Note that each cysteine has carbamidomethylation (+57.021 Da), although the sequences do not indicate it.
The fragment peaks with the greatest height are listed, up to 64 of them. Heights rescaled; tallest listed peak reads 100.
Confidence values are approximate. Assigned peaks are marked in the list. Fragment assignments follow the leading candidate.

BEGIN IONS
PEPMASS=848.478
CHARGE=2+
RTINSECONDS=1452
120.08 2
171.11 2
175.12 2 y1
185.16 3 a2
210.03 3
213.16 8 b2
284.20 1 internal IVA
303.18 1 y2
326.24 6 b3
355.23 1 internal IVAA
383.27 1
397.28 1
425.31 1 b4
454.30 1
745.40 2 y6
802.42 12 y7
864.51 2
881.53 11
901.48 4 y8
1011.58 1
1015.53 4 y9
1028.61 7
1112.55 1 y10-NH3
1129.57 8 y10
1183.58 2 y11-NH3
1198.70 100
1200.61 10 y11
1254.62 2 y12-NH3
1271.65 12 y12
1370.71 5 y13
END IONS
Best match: VLIVAANNVGSNQLQR, probability 99%
Modified residues: none
Chemical formula: C72H126N24O23
Monoisotopic mass: 1694.9428 Da
Organism: Acanthamoeba castellanii
Measured neutral mass: 1694.941 Da
Residues the ladder does not order: V1-L2, S11-L14

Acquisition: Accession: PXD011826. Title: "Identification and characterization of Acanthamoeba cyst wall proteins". Taxonomy: Acanthamoeba castellanii str. Neff. Proteomic identification of cyst wall proteins of Acanthamoeba castellanii from purified mature cyst walls. Biological replicates were digested in solution or in gel with trypsin or chymotrypsin and analysed by LC-MS/MS to identify lectin families. Recorded for this sample: strain: Neff; material: purified mature cyst walls. Digestion protease: trypsin.